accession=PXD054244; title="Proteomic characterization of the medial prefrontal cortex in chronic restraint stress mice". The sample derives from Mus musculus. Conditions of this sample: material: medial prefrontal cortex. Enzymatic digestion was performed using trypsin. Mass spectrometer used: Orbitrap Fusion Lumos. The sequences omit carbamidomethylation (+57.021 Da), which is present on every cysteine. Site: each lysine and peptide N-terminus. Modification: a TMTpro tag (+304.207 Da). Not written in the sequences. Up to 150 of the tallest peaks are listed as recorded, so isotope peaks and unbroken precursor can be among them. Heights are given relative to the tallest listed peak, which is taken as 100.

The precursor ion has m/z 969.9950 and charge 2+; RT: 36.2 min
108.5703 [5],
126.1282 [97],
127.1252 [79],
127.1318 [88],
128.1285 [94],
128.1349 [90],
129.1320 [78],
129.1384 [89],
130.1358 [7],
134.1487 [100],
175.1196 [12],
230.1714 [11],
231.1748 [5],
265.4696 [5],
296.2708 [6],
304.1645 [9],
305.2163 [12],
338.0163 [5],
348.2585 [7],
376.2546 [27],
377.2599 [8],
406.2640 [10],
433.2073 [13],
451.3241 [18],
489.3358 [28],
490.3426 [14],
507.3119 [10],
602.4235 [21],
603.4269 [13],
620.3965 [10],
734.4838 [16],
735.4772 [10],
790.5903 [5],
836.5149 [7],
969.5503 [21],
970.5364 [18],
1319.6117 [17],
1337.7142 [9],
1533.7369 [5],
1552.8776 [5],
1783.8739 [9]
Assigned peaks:
- 175.1196: y(1)
- 304.1645: y(2)
- 433.2073: y(3)
- 1319.6117: y(12)
- 1533.7369: y(14)
- 406.2640: b(1)
- 507.3119: b(2)
- 620.3965: b(3)
- 305.2163: intact tag
- 126.1282: tag reporter
- 127.1252: tag reporter
- 127.1318: tag reporter
- 128.1285: tag reporter
- 128.1349: tag reporter
- 129.1320: tag reporter
- 129.1384: tag reporter
- 130.1358: tag reporter
- 134.1487: tag reporter
Possible sequences:
1) TTLPCSGLGISDEER | 90%
Molecular formula: C74[13C]7H136N20[15N]2O30S; Precursor mass error: +3.4 ppm; Bond coverage: 6 of 14; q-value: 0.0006; Species: Mus musculus